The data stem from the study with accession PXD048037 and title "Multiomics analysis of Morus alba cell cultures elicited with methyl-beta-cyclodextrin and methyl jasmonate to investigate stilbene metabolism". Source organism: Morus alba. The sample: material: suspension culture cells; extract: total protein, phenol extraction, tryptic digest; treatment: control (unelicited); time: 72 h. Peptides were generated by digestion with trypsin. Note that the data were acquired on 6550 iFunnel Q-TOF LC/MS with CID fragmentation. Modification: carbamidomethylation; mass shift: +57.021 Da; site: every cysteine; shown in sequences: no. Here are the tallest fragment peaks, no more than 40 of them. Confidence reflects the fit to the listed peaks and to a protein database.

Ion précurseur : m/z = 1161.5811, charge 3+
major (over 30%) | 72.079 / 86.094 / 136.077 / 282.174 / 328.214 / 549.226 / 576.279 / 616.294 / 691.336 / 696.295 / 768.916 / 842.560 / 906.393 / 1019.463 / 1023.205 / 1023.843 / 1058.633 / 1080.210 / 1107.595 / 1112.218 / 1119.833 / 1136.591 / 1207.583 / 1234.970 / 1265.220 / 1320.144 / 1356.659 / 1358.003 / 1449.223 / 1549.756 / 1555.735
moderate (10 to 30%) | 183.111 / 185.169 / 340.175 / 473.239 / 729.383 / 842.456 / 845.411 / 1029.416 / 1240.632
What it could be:
  IDPFIEEILITAAHVTFYEFNIESNQWSR 0.60
Observed mass: 3481.721 Da
Peak identities:
72.079 imm. V
86.094 imm. L/I
473.239 b4
576.279 y4
906.393 y7
1019.463 y8
1320.144 y22^2+